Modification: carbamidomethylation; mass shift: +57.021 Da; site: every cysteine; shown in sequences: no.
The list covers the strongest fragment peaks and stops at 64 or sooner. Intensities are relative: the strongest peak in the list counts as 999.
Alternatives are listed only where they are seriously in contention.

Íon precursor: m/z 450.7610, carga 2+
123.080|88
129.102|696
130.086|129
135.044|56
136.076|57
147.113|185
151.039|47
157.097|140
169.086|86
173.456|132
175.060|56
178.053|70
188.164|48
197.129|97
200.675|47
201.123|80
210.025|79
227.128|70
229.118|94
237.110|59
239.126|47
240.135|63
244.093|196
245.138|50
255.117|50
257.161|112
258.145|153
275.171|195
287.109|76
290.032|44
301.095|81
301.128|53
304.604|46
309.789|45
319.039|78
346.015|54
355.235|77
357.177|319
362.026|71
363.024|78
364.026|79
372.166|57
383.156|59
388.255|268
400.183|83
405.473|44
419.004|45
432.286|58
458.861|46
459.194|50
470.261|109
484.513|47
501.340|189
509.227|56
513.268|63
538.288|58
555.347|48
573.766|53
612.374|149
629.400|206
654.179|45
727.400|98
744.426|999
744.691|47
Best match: [+43.0058]-IDQLIQK
P(correct): 65%
Runners-up: [+43.0058]-IDQLLQK (25%)
I/L variants: identical fragment masses.
Interpreted peaks for the first candidate:
129.102: a1
130.086: y1-17
147.113: y1
157.097: b1
244.093: int(DQ)
257.161: y2-18
258.145: y2-17
275.171: y2
355.235: int(QLI)
357.177: int(DQL)
383.156: b3-17
388.255: y3
400.183: b3
470.261: int(DQLI)
501.340: y4
513.268: b4
612.374: y5-17
629.400: y5
727.400: y6-17
744.426: y6

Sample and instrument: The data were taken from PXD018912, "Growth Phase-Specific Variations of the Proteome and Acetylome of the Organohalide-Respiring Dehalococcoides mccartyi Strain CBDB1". The origin of the sample is Dehalococcoides mccartyi CBDB1. The peptides come from proteins digested with trypsin.